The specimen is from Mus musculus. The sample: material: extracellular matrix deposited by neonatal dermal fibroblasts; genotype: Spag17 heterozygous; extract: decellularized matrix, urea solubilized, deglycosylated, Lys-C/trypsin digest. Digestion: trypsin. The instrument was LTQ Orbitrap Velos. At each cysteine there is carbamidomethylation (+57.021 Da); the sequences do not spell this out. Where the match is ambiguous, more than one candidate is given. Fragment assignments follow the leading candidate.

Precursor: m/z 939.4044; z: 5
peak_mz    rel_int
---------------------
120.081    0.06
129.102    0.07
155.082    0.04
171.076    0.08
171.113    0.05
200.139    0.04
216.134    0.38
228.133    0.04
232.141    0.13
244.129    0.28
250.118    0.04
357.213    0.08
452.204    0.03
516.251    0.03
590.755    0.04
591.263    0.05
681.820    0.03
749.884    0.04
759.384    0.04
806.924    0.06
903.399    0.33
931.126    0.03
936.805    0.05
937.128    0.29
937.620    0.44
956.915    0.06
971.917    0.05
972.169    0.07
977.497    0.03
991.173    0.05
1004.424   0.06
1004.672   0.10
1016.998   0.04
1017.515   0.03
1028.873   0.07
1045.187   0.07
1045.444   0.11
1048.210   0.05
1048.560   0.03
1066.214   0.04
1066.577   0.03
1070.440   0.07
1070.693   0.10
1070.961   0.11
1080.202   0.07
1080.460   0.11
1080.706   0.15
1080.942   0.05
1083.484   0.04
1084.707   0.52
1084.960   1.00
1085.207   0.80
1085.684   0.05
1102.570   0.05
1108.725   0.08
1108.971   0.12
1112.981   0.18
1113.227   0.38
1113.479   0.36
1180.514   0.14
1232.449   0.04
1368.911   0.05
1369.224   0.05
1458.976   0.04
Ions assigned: 232.141 y2 +GR, 903.399 y8, 452.204 y8 2+, 516.251 y9 2+ +K, 228.133 b2 +NL, 200.139 a2
Candidate peptides:
1. NLIGTYMCICGP(+15.99)GYQ(+0.98)RRPDGEGCIDENECQTKPGICEN(+0.98)GR, probability 30%
2. NLIGTYM(+15.99)CICGPGYQRRPDGEGCIDENECQTKPGICEN(+0.98)GR picked at isotope +1, probability 10%
3. NLIGTYM(+15.99)CICGPGYQRRPDGEGCIDEN(+0.98)ECQTKPGICEN(+0.98)GR, probability 5%